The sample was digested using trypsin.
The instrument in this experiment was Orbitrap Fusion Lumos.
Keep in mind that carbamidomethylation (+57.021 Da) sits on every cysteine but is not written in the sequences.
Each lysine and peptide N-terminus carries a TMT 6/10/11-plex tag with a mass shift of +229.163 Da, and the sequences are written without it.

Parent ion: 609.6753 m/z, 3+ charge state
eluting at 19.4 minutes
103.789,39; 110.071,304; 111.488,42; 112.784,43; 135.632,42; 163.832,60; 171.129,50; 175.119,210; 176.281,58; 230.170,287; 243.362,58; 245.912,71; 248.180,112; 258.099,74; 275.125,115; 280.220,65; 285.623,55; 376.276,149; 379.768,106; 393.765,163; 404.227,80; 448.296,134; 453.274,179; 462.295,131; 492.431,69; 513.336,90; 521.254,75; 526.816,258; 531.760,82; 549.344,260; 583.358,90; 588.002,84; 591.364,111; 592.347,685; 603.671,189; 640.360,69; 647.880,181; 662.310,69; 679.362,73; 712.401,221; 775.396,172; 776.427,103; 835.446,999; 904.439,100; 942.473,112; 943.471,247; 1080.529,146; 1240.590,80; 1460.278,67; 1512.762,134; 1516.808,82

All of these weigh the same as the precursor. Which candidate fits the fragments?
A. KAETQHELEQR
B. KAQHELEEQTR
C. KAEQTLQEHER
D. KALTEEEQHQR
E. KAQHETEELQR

The answer is B, KAQHELEEQTR.

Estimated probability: 0.99
Annotated peaks: 110.071 imm(H) | 230.170 whole tag | 526.816 b5^2+ | 712.401 b8^2+ | 175.119 y1 | 603.671 precursor-H2O^3+ | 647.880 b7^2+ | 775.396 y6 | 393.765 b3^2+ | 462.295 b4^2+ | 776.427 b9^2+ | 904.439 y7 | 583.358 b6^2+ | 404.227 y3 | 1240.590 y10 | 521.254 y8^2+ | 662.310 y5